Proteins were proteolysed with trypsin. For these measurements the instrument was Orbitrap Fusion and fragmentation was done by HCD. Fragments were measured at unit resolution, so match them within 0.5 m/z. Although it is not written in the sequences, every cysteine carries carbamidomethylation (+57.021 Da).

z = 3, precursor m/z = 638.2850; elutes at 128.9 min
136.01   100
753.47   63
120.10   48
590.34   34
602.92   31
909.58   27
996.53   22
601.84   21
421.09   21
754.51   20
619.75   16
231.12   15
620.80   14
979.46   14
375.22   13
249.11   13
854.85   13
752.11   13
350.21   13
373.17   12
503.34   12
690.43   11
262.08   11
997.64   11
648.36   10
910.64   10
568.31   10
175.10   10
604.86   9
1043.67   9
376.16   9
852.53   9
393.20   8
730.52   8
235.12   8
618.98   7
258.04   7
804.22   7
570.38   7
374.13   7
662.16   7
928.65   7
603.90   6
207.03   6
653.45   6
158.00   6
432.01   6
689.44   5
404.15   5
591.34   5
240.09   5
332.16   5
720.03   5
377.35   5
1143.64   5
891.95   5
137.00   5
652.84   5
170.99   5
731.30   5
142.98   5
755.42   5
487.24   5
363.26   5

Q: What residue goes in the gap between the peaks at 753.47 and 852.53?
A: The residue mass of valine (V) is 99.07, which matches the gap of 99.06.

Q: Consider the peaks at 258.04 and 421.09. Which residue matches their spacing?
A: The step is 163.05; tyrosine (Y) has residue mass 163.06 and matches it.

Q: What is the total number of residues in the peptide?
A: Peptide length = 16 residues.

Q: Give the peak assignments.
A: 120.10 = F immonium, 136.01 = Y immonium, 142.98 = b1, 175.10 = y1, 240.09 = b2-H2O, 258.04 = b2, 262.08 = y2, 375.22 = y3, 393.20 = a3, 404.15 = b3-NH3, 421.09 = b3, 503.34 = y4, 568.31 = b4, 590.34 = y5, 591.34 = y5 13C, 653.45 = b11-H2O^2, 753.47 = y6, 754.51 = y6 13C, 852.53 = y7, 909.58 = y8, 910.64 = y8 13C, 979.46 = y9-NH3, 996.53 = y9, 997.64 = y9 13C, 1143.64 = y10

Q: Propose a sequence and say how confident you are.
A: (fo)-NDYFSDFSGVYSQISR 85%; or other 15%

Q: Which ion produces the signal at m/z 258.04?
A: Identity of m/z 258.04: b2 - the first 2 residues (ND), charge 1+.

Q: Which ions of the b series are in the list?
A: b1, b2, b3 and b4.

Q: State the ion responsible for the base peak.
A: The peak at m/z 136.01 is assigned to Y immonium, which represents the immonium ion of tyrosine.